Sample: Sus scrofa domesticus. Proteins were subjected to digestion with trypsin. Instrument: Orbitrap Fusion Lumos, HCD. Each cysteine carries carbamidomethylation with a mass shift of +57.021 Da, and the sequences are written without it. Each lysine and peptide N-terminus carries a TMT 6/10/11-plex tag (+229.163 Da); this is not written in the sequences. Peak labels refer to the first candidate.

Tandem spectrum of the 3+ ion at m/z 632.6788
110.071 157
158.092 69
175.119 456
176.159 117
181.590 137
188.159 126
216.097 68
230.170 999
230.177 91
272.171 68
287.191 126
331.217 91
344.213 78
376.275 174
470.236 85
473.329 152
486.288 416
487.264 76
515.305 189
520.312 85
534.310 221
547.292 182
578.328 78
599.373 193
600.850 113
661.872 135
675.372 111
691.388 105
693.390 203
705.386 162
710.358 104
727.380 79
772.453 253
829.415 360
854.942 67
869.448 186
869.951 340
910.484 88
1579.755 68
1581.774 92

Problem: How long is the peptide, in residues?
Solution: A total of 13 residues.

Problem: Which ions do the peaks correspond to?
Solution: 158.092 -> y(1)-NH3 | 175.119 -> y(1) | 230.170 -> whole tag | 331.217 -> b(1) | 470.236 -> y(4)-NH3 | 487.264 -> y(4) | 534.310 -> b(5)²⁺ | 547.292 -> b(3) | 661.872 -> b(8)²⁺ | 675.372 -> y(10)²⁺ | 705.386 -> b(9)²⁺ | 710.358 -> b(4) | 829.415 -> y(8)

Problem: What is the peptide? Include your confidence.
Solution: TSEYKPASSPSQR
Estimated confidence: very high

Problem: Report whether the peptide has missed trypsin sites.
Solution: No missed cleavages.

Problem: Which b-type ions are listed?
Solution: b1, b3, b4, b5, b8 and b9.